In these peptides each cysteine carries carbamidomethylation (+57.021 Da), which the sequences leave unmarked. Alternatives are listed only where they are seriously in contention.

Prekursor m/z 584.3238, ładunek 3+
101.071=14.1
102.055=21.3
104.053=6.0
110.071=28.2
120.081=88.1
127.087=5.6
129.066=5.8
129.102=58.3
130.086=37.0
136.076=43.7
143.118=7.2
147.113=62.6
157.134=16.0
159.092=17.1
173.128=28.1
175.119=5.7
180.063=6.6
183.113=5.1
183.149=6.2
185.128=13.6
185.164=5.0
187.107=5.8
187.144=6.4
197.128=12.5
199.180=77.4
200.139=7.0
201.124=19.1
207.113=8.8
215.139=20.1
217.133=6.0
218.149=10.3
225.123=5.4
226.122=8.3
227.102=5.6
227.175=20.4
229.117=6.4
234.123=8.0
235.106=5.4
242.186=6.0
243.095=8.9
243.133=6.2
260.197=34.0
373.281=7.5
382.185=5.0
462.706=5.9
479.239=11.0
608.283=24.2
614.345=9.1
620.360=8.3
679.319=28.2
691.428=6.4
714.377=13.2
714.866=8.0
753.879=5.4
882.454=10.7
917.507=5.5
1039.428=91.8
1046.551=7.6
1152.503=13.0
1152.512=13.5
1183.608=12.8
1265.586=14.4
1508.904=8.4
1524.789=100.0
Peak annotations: {"immonium E": 102.055, "immonium M": 104.053, "immonium H": 110.071, "immonium F": 120.081, "y1-H2O": 129.102, "y1-NH3": 130.086, "y1": 147.113, "y3++": 187.144, "a2": 199.180, "DL-CO internal": 201.124, "b2": 227.175, "DL internal": 229.117, "y2-H2O": 242.186, "y2": 260.197, "y3": 373.281, "PFH internal": 382.185, "PPFH internal": 479.239, "PPFHE internal": 608.283, "PPFHEA internal": 679.319, "y12++": 714.377, "y8": 917.507, "y9": 1046.551, "y10": 1183.608, "b11": 1265.586, "y13": 1524.789}
Plausible peptides:
  LIPPFHEAMNDLLLK [99%]
Modified residues: none
Molecular formula: C82H131N19O21S
Backbone bonds with an ion: 9 of 14
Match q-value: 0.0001
From protein: Formimidoyltransferase-cyclodeaminase (ftcd, A0A8M1PIL2)
Position in protein: 394-408
Precursor neutral mass: 1749.950 Da

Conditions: The sample comes from Danio rerio. The sample: material: larval heads. The peptides come from proteins digested with trypsin. MS instrument: Q Exactive. Peaks come from MaxQuant's processed lists, in which most multiply charged fragments are given as 1+.